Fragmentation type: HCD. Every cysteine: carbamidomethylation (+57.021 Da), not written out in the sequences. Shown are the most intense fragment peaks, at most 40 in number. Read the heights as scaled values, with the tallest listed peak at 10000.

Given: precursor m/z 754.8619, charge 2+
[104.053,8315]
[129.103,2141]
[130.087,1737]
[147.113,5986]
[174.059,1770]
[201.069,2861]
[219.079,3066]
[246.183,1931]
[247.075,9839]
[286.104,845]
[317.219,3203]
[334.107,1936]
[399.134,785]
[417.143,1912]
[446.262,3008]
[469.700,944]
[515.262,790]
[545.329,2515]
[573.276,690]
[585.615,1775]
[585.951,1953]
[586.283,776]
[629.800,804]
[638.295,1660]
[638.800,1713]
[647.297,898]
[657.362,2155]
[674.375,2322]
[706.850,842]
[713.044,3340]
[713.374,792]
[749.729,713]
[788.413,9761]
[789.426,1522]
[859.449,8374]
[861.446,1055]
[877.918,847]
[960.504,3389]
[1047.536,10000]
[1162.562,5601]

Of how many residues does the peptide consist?
It has 14 residues.

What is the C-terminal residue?
Lysine, i.e. K.

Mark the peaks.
{"104.053": "immonium M", "129.103": "y1-H2O+", "130.087": "y1-NH3+", "147.113": "y1+", "246.183": "y2+", "317.219": "y3+", "446.262": "y4+", "515.262": "y10-H2O++", "545.329": "y5+", "573.276": "y11-NH3++", "586.283": "b6-CH4SO+", "674.375": "y6+", "788.413": "y7+", "859.449": "y8+", "960.504": "y9+", "1047.536": "y10+", "1162.562": "y11+"}

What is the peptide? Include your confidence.
1) AKM(ox)DSTANEVEAVK: probable